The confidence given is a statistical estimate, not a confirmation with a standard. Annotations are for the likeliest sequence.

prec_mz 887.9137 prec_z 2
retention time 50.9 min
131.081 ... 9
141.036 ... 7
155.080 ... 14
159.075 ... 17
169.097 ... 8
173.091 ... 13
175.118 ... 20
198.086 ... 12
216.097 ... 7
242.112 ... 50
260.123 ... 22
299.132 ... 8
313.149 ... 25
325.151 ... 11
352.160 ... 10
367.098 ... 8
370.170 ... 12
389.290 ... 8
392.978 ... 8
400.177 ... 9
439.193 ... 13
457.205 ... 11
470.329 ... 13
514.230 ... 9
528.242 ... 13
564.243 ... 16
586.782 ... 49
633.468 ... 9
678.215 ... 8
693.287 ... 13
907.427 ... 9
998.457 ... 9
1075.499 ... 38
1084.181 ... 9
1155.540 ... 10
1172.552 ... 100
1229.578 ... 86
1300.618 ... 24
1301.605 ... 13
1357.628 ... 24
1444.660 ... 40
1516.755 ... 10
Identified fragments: 175.118 y1, 564.243 y4, 693.287 y5, 907.427 y7, 1075.499 y9, 1172.552 y10, 586.782 y10++, 1229.578 y11, 1300.618 y12, 1357.628 y13, 1444.660 y14, 159.075 b2, 260.123 b3, 1155.540 y10-NH3, 242.112 b3-H2O, 313.149 b4-H2O, 400.177 b5-H2O, 457.205 b6-H2O, 528.242 b7-H2O, 131.081 a2, 155.080 internal GP, 169.097 internal PA, 173.091 internal AT, 198.086 internal ASG-H2O, 216.097 internal ASG
Proposed sequence: SATASGAGPPATLEEMER
Assignment confidence: very high, 99%
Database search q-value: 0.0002
Order not shown by the fragments: S1-A2, P10-A11, T12-L13, E15-E17

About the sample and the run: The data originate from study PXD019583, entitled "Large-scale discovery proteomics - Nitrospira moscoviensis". In terms of species, the sample is from Nitrospira moscoviensis. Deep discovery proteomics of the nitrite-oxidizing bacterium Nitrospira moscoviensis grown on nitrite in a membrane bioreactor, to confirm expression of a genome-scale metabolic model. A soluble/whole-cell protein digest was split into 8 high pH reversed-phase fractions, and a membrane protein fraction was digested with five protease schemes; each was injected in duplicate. The sample: run type: fraction series; strain: M-1; genome: NZ_CP011801.1; material: cells; medium: NOB mineral salts medium with nitrite; setting: membrane bioreactor, steady state; extract: soluble protein fraction, high pH reversed-phase fractionated; fraction: high pH fraction 2. Digestion protease: trypsin. Acquired on Q Exactive.